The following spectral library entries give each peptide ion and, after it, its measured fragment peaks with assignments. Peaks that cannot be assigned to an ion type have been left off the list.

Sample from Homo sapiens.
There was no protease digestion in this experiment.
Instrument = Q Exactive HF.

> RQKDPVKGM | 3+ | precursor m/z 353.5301
[84.045,3%] "imm. Q-NH3"
[84.082,21%] "imm. K-NH3"
[88.040,5%] "imm. D"
[104.053,13%] "imm. M"
[112.087,6%] "imm. R-NH3"
[150.059,6%] "y1"
[169.134,5%] "int. PV-CO"
[197.129,7%] "int. PV"
[228.171,6%] "int. VK"
[255.643,22%] "b4-H2O++"
[257.173,3%] "a2"
[268.141,9%] "b2-NH3"
[285.167,15%] "b2"
[325.223,5%] "int. PVK"
[335.175,33%] "y3"
[382.246,4%] "int. PVKG"
[396.235,15%] "b3-NH3"
[413.263,14%] "b3"
[434.245,10%] "y4"
[511.263,15%] "b4-NH3"
[528.290,100%] "b4"
[531.297,61%] "y5"
[696.416,8%] "a6"
[724.414,4%] "b6"
Chance of being right: 0.99

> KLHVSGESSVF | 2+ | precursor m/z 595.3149
[84.045,4%] "imm. E-H2O"
[84.082,4%] "imm. K-NH3"
[86.097,13%] "imm. L/I"
[102.056,2%] "imm. E"
[110.072,4%] "imm. H"
[120.081,32%] "imm. F"
[159.113,7%] "int. VS-CO"
[166.087,42%] "y1"
[187.108,2%] "int. VS"
[237.135,3%] "int. HV"
[247.145,7%] "y2-H2O"
[265.155,8%] "y2"
[376.210,7%] "b7++"
[379.246,2%] "b3"
[410.720,5%] "b8-H2O++"
[419.725,7%] "b8++"
[450.320,2%] "a4"
[478.315,5%] "b4"
[503.770,6%] "b10-H2O++"
[565.349,2%] "b5"
[751.412,10%] "b7"
[820.433,2%] "b8-H2O"
[838.442,9%] "b8"
[897.480,4%] "a9"
[907.466,100%] "b9-H2O"
[925.476,82%] "b9"
[1006.530,7%] "b10-H2O"
[1024.546,36%] "b10"
Chance of being right: 0.99

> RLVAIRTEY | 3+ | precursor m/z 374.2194
[84.045,4%] "imm. E-H2O"
[86.097,100%] "imm. L/I"
[112.088,4%] "imm. R-NH3"
[136.076,44%] "imm. Y"
[182.082,23%] "y1"
[242.198,7%] "a2"
[253.166,4%] "b2-NH3"
[270.193,27%] "b2"
[341.267,12%] "a3"
[369.261,32%] "b3"
[405.771,4%] "b7++"
[412.303,11%] "a4"
[440.298,28%] "b4"
[550.263,7%] "y4-H2O"
[568.274,21%] "y4"
[663.349,5%] "y5-H2O"
[681.358,17%] "y5"
[709.483,19%] "b6"
[752.397,14%] "y6"
[911.579,86%] "a8"
[922.553,4%] "b8-NH3"
[939.575,63%] "b8"
Chance of being right: 0.99

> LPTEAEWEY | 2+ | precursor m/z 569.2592
[84.045,7%] "imm. E-H2O"
[86.097,12%] "imm. L/I"
[102.056,26%] "imm. E"
[136.076,52%] "imm. Y"
[159.092,22%] "imm. W"
[182.082,100%] "y1"
[183.150,2%] "a2"
[199.108,4%] "int. PT"
[211.144,3%] "b2"
[231.097,8%] "int. TE"
[293.113,26%] "y2-H2O"
[298.119,2%] "int. EW-H2O"
[310.140,6%] "int. PTE-H2O"
[312.192,2%] "b3"
[316.130,6%] "int. EW"
[328.150,9%] "int. PTE"
[330.131,2%] "int. EAE"
[399.188,16%] "int. PTEA"
[413.242,1%] "a4"
[441.236,6%] "b4"
[484.277,4%] "a5"
[494.263,2%] "b5-H2O"
[512.274,8%] "b5"
[528.231,21%] "int. PTEAE"
[613.319,9%] "a6"
[623.306,2%] "b6-H2O"
[641.316,27%] "b6"
[714.311,10%] "int. PTEAEW"
[799.398,15%] "a7"
[827.392,15%] "b7"
[956.437,15%] "b8"
Chance of being right: 0.99

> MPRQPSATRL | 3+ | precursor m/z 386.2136
[104.054,24%] "imm. M"
[254.162,3%] "int. PR"
[271.177,1%] "y2-NH3"
[382.220,2%] "int. PRQ"
[389.252,3%] "y3"
[456.260,1%] "y8-NH3++"
[460.289,8%] "y4"
[504.293,2%] "y9-H2O++"
[513.267,2%] "b4"
[547.321,5%] "y5"
[637.343,1%] "int. PRQPSA"
[644.375,7%] "y6"
[755.410,1%] "y7-NH3"
[772.428,2%] "y7"
[928.534,6%] "y8"
[1008.563,18%] "y9-NH3"
[1025.587,100%] "y9"
Chance of being right: 0.99